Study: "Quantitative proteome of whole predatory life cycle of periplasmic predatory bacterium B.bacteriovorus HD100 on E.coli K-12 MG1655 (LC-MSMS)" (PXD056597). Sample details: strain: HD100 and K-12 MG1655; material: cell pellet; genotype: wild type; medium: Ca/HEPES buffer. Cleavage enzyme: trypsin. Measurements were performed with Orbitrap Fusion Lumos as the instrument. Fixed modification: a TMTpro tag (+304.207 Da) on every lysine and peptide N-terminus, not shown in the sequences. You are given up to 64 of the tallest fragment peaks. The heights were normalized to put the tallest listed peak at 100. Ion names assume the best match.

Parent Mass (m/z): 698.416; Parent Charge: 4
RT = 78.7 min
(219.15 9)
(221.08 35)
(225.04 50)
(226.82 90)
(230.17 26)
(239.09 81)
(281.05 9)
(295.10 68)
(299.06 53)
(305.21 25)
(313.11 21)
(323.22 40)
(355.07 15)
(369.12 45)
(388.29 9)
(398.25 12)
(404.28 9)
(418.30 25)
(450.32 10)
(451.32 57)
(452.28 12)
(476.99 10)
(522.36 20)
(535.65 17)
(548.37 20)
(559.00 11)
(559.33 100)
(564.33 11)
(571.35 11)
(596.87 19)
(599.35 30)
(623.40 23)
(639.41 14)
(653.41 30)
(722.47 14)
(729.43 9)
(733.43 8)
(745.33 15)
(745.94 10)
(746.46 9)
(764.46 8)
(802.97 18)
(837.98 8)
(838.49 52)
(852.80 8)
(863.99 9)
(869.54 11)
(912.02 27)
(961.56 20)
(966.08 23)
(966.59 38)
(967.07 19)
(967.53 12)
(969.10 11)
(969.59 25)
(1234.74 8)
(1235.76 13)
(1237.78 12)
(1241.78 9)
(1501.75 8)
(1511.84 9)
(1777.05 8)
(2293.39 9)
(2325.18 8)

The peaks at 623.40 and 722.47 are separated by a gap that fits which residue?
The difference is 99.07, which corresponds to valine (V), residue mass 99.07.

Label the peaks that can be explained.
| m/z | ion |
|---|---|
| 451.32 | y1 +K |
| 522.36 | y2 +A |
| 623.40 | y3 +T |
| 722.47 | y4 +V |
| 869.54 | y5 +F |
| 596.87 | b7(2+) |
| 653.41 | b8(2+) +I |
| 745.94 | b10(2+) +GQ |
| 802.97 | b11(2+) +N |
| 838.49 | b12(2+) +A |
| 912.02 | b13(2+) +F |
| 961.56 | b14(2+) +V |
| 305.21 | intact tag |

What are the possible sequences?
AGKVGNGIGQNAFVFVTAK (0.99)

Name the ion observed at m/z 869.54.
The peak at m/z 869.54 is y5: the last 5 residues (FVTAK), charge 1+.

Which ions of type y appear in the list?
y1, y2, y3, y4 and y5.